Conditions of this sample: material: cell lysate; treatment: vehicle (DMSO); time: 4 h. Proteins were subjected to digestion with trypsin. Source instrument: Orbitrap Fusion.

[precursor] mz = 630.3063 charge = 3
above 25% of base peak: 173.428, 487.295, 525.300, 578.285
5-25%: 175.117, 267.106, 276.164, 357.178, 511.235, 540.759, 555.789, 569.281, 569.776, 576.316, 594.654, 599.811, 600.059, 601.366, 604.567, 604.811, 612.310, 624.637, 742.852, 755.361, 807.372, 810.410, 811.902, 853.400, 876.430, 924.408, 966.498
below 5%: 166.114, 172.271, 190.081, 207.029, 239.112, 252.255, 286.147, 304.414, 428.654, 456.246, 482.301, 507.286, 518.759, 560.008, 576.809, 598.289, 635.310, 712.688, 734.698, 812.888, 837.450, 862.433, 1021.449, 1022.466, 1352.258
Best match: HELHRHPETAFEETR (confident)
Mass error: -0.3 ppm | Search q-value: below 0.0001 | From protein: Amidohydrolase (CLOSTASPAR_05263, C0D7L6) | Protein's organism: [Clostridium] asparagiforme | Measured neutral mass: 1887.897 Da
Annotated peaks:
mz,ion
175.117,y1
239.112,a2
267.106,b2
276.164,y2
518.759,b8^2
569.281,b9^2
604.811,b10^2
624.637,prec-17^3
742.852,b12^2
755.361,y12^2
807.372,b13^2
810.410,b6
811.902,y13^2
853.400,y7
876.430,y14^2